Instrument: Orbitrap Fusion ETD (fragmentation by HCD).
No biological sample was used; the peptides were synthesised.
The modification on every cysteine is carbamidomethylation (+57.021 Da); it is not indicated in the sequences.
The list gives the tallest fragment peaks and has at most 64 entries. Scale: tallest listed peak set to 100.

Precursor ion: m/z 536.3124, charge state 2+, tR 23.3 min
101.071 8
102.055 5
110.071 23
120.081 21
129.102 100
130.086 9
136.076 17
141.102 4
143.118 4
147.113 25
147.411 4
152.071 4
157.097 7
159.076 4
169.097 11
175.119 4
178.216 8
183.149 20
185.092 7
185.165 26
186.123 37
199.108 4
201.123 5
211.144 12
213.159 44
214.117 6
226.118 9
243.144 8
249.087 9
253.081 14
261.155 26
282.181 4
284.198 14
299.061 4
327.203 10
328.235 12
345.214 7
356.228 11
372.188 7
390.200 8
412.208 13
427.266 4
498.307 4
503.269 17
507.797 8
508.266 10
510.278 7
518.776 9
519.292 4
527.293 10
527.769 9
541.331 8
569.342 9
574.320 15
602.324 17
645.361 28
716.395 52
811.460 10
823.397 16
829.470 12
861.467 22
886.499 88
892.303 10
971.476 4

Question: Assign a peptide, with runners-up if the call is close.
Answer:
- GKGLAAALENK (almost certain, 99%)

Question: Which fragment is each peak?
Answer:
102.055: imm E
129.102: y1-H2O
130.086: y1-NH3
147.113: y1
169.097: b2-NH3
186.123: b2
214.117: AAA internal
226.118: b3-NH3
243.144: b3
261.155: y2
327.203: LAAA internal
328.235: a4
356.228: b4
372.188: y3-H2O
390.200: y3
427.266: b5
498.307: b6
503.269: y4
507.797: y10^2+
527.293: prec-H2O^2+
569.342: b7
574.320: y5
645.361: y6
716.395: y7
811.460: b9
829.470: y8
886.499: y9

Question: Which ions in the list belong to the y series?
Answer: y1, y2, y3, y4, y5, y6, y7, y8, y9 and y10.

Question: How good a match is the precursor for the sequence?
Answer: theoretical_mz=536.3115; error=+1.7 ppm.